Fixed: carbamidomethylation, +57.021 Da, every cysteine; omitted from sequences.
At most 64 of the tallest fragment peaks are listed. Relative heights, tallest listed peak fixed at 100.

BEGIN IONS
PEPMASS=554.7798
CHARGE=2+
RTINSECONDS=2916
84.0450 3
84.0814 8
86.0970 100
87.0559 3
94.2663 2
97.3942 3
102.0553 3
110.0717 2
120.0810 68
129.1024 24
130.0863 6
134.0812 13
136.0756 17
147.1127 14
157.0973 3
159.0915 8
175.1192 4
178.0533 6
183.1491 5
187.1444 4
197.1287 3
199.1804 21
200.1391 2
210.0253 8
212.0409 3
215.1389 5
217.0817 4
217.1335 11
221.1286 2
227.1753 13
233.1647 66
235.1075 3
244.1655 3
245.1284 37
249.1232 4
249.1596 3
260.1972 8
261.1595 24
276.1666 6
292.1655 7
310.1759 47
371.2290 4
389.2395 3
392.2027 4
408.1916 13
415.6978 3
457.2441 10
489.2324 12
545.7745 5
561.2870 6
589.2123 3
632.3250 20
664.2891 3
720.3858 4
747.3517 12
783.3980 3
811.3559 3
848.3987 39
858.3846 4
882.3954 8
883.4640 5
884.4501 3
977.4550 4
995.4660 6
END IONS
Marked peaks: y1 147.1127, y2 260.1972, y3 389.2395, y5 561.2870, y6 632.3250, y7 747.3517, y8 848.3987, y9 995.4660, b2 261.1595, y1-H2O 129.1024, y1-NH3 130.0863, y3-H2O 371.2290, y8-H2O++ 415.6978, y9-H2O 977.4550, y9-H2O++ 489.2324, a2 233.1647, p-H2O++ 545.7745, int(TD) 217.0817, int(FT-CO) 221.1286, int(FT) 249.1232, E-H2O immonium 84.0450, K-NH3 immonium 84.0814, L/I immonium 86.0970, E immonium 102.0553, F immonium 120.0810
Assignment: LFTDAGDELK
Estimated probability: 0.99
Alternatives: -
Mods: none
Formula: C49H77N11O18
Monoisotopic mass: 1107.5448 Da
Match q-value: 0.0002
Taxon: Porites lobata
Residues whose order the peaks leave open: G6-D7

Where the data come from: Sample source (organism): Porites lobata. Conditions of this sample: material: coral fragment; extract: host S9 post-mitochondrial protein fraction, tryptic digest. The digesting enzyme was trypsin. The measurements used Q Exactive as the mass spectrometer and HCD for fragmentation.